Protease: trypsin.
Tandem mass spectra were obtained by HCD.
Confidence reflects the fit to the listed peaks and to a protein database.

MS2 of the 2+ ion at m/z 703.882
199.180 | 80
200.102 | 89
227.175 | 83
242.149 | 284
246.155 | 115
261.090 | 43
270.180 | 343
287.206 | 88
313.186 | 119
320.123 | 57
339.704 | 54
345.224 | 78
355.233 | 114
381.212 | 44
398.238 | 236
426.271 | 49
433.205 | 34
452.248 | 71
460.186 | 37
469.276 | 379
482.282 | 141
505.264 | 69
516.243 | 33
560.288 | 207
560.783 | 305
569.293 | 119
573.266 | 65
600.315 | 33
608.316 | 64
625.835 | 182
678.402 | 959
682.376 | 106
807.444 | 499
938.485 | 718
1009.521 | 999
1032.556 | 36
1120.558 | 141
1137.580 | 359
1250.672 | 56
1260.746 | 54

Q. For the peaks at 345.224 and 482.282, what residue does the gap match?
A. A gap of 137.058 fits histidine (H), residue mass 137.059.

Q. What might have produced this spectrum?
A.
1. [Carbamyl]-LLQAMEPVHVAR - very high

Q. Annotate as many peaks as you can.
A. y2 246.155, y3 345.224, y4 482.282, y6 678.402, y6^2+ 339.704, y7 807.444, y8 938.485, y9 1009.521, y9^2+ 505.264, y10 1137.580, y10^2+ 569.293, y11 1250.672, y11^2+ 625.835, b2 270.180, b3 398.238, b4 469.276, b5 600.315, y10-17 1120.558, y10-18^2+ 560.288, y10-17^2+ 560.783, b3-17 381.212, b4-17 452.248, b11-17^2+ 608.316, int QA 200.102, int LQ 242.149, int ME 261.090, int LQA 313.186, int QAME 460.186

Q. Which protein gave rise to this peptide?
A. 26S proteasome non-ATPase regulatory subunit 5 (PSMD5, Q16401), residues 71 to 82.

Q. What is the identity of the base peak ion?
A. For m/z 1009.521, the assignment is y9: the last 9 residues (AMEPVHVAR), charge 1+.

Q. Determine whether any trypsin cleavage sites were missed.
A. Count: 0.

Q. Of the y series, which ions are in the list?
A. y2, y3, y4, y6, y7, y8, y9, y10 and y11.